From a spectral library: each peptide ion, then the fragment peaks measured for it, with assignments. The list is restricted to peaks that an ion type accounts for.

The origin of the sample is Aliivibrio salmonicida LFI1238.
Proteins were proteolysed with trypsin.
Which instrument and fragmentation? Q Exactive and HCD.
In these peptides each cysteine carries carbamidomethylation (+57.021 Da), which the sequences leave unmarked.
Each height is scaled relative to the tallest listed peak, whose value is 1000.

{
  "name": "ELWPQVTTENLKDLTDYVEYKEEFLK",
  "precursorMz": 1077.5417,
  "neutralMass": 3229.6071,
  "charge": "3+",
  "data": [[226.118, 1000, "internal PQ"], [1401.708, 535, "y23^2+"], [325.187, 470, "internal PQV"], [1085.550, 320, "y8"], [243.134, 289, "b2"], [1239.619, 283, "y20^2+"], [956.509, 270, "y7"], [1347.684, 250, "y10"], [934.807, 222, "y23^3+"], [1791.866, 219, "y14"], [1289.152, 215, "y21^2+"], [665.349, 214, "y5"], [1184.621, 174, "y9"], [407.265, 174, "y3"], [1563.757, 170, "y12"], [536.308, 165, "y4"], [1462.708, 160, "y11"], [793.446, 158, "y6"], [1393.200, 156, "y23-NH3^2+"], [429.213, 151, "b3"], [1677.844, 141, "y13 M+1"], [411.202, 135, "b3-H2O"], [647.340, 133, "y5-H2O"], [426.234, 131, "internal PQVT"], [1676.840, 118, "y13"], [1919.960, 118, "y15"], [225.123, 98, "b2-H2O"], [260.197, 94, "y2"], [1189.092, 92, "y19^2+"], [656.326, 78, "internal PQVTTE"], [1344.673, 72, "y22-NH3^2+"], [1230.618, 66, "y20-H2O^2+"], [412.197, 66, "internal WPQ"], [996.831, 63, "y24^3+"], [1067.538, 61, "y8-H2O"], [406.161, 60, "internal EEF"], [1280.645, 58, "y21-NH3^2+"], [229.118, 57, "internal DL"], [1129.572, 55, "y18-H2O^2+"], [1392.705, 52, "y23-H2O^2+"], [896.436, 52, "y14^2+"], [1074.051, 49, "y17^2+"]]
}
Est. probability: 0.99

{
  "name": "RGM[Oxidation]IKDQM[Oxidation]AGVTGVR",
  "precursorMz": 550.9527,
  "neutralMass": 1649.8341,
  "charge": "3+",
  "data": [[529.619, 1000, "precursor-CH4SO^3+"], [659.383, 444, "y7"], [588.346, 443, "y6"], [432.256, 202, "y4"], [175.119, 177, "y1"], [742.416, 159, "y8-CH4SO"], [474.249, 130, "b4"], [446.252, 117, "a4"], [410.251, 107, "b4-CH4SO"], [653.372, 102, "b6-CH4SO"], [531.325, 100, "y5"], [350.184, 80, "b6-H2O^2+"], [359.189, 39, "b6^2+"], [331.209, 38, "y3"], [415.229, 33, "y4-NH3"], [538.346, 32, "b5-CH4SO"], [717.373, 29, "b6"], [361.165, 28, "b3"]]
}
Est. probability: 0.99

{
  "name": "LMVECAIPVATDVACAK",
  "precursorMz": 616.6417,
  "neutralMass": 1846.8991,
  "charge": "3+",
  "data": [[169.134, 1000, "internal PV-CO"], [835.398, 602, "y8"], [1031.519, 515, "y10"], [197.129, 394, "internal PV"], [548.286, 355, "y5"], [449.218, 354, "y4"], [764.360, 339, "y7"], [704.311, 311, "b6"], [217.137, 275, "a2"], [378.181, 270, "y3"], [817.392, 242, "b7"], [245.132, 239, "b2"], [663.313, 236, "y6"], [345.159, 206, "internal CAI"], [129.102, 196, "y1-H2O"], [268.166, 192, "internal PVA"], [232.075, 189, "internal CA"], [516.263, 189, "y10^2+"], [389.149, 167, "internal VEC"], [183.149, 164, "internal IP-CO"], [361.118, 164, "internal ECA"], [934.465, 164, "y9"], [1013.509, 156, "b9"], [343.107, 148, "internal ECA-H2O"], [147.113, 134, "y1"], [218.150, 111, "y2"], [130.086, 108, "y1-NH3"], [229.118, 104, "internal VE"], [211.144, 100, "internal IP"], [474.202, 90, "internal ECAI"], [133.043, 89, "imm C(cam)"], [473.244, 86, "b4"], [460.186, 86, "internal VECA"], [387.186, 80, "internal VATD"], [633.274, 77, "b5"], [201.123, 72, "y2-NH3"], [217.082, 67, "internal TD"], [204.080, 66, "internal CA-CO"], [676.316, 63, "a6"], [290.081, 61, "internal EC"]]
}
Est. probability: 0.99

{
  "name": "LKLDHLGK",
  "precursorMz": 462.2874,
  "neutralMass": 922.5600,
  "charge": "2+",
  "data": [[129.102, 1000, "y1-H2O"], [86.097, 313, "imm L/I"], [84.081, 205, "imm K-NH3"], [682.388, 103, "y6"], [366.177, 84, "internal LDH"], [405.745, 78, "y7^2+"], [204.134, 75, "y2"], [242.186, 59, "b2"], [110.072, 55, "imm H"], [147.113, 45, "y1"], [454.277, 42, "y4"], [130.087, 39, "y1-NH3"], [317.218, 35, "y3"], [397.232, 34, "y7-NH3^2+"], [186.124, 28, "y2-H2O"], [479.261, 25, "internal LDHL"], [569.306, 25, "y5"], [664.377, 24, "y6-H2O"], [607.356, 23, "b5"], [225.160, 18, "b2-NH3"], [396.741, 14, "y7-H2O^2+"], [355.270, 14, "b3"]]
}
Est. probability: 0.99

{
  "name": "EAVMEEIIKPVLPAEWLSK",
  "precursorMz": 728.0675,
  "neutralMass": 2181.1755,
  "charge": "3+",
  "data": [[830.441, 1000, "y7"], [1139.647, 908, "y10"], [201.087, 572, "b2"], [390.133, 478, "internal MEE"], [415.724, 431, "y7^2+"], [261.090, 416, "internal ME"], [173.092, 411, "a2"], [503.217, 287, "internal MEEI"], [259.093, 282, "internal EE"], [197.129, 281, "internal PV"], [234.145, 273, "y2"], [282.145, 263, "b3-H2O"], [372.177, 253, "internal EEI"], [183.077, 243, "b2-H2O"], [159.092, 238, "imm W"], [533.309, 229, "y4"], [298.140, 222, "internal PAE"], [943.525, 216, "y8"], [169.134, 211, "internal PV-CO"], [438.308, 211, "internal IKPV"], [242.186, 210, "internal IK"], [671.271, 209, "b6-H2O"], [300.155, 204, "b3"], [484.219, 184, "internal PAEW"], [597.303, 178, "internal PAEWL"], [942.523, 172, "y16^2+ M+1"], [310.212, 160, "internal PVL"], [413.185, 155, "b4-H2O"], [1267.743, 151, "y11"], [784.354, 150, "b7-H2O"], [634.374, 145, "y11^2+"], [733.389, 145, "y6"], [243.134, 144, "internal EI"], [169.097, 142, "internal PA"], [215.139, 133, "internal EI-CO"], [203.121, 129, "internal VM-CO"], [347.229, 124, "y3"], [489.201, 112, "internal VMEE"], [876.504, 111, "y15^2+"], [811.978, 107, "y14^2+"], [942.022, 106, "y16^2+"], [662.351, 106, "y5"], [542.228, 103, "b5-H2O"], [231.116, 89, "internal VM"], [325.223, 78, "internal KPV"], [233.095, 75, "internal ME-CO"]]
}
Est. probability: 0.99

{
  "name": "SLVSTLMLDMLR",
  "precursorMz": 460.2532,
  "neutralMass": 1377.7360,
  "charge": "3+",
  "data": [[173.128, 1000, "a2"], [104.053, 719, "imm M"], [534.270, 688, "y4"], [647.354, 563, "y5"], [175.119, 533, "y1"], [201.123, 448, "b2"], [419.243, 437, "y3"], [778.394, 233, "y6"], [300.192, 197, "b3"], [217.137, 188, "internal LM-CO"], [245.132, 119, "internal LM"], [271.177, 115, "y2-NH3"], [229.118, 98, "internal LD"], [189.087, 96, "internal ST"], [470.261, 94, "b5-H2O"], [187.144, 92, "internal TL-CO"], [187.107, 92, "internal VS"], [183.113, 56, "b2-H2O"], [288.203, 49, "y2"], [171.076, 48, "internal ST-H2O"], [215.139, 48, "internal TL"], [360.159, 46, "internal MLD"], [891.476, 41, "y7"], [169.097, 40, "internal VS-H2O"], [369.212, 38, "b4-H2O"], [158.092, 36, "y1-NH3"]]
}
Est. probability: 0.99